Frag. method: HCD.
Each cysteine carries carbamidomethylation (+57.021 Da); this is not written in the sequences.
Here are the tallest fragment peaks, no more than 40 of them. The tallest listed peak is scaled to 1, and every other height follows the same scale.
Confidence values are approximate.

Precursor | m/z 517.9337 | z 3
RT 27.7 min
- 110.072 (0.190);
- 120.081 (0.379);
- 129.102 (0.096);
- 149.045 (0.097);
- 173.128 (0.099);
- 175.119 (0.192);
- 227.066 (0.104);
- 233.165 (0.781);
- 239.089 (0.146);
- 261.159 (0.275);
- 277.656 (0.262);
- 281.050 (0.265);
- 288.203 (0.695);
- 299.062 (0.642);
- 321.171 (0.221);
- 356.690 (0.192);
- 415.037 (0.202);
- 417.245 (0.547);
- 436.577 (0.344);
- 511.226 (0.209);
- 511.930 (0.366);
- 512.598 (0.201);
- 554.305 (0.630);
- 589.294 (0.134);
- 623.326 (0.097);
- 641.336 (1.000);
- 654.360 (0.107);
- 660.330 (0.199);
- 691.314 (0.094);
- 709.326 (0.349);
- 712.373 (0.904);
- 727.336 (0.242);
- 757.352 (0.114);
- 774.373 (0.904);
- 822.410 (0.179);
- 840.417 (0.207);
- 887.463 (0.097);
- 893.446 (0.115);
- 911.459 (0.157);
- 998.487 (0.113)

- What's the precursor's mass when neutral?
  1550.779 Da, the result of (m/z minus 1.00728) times 3.

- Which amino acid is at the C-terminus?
  Arginine, symbol R.

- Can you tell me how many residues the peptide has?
  The peptide has 13 residues.

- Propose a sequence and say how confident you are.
  EDQRPTIASHELR (prob. 0.99)

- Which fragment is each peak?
  - H immonium, 110.072
- y1, 175.119
- b2-H2O, 227.066
- y4^2+, 277.656
- y2, 288.203
- y5^2+, 321.171
- y6^2+, 356.690
- y3, 417.245
- y11^3+, 436.577
- b4-H2O, 511.226
- parent-H2O^3+, 511.930
- y4, 554.305
- y5-H2O, 623.326
- y5, 641.336
- y11^2+, 654.360
- b6-H2O, 709.326
- y6, 712.373
- b6, 727.336
- b7-H2O, 822.410
- b7, 840.417
- b8-H2O, 893.446
- b8, 911.459
- b9, 998.487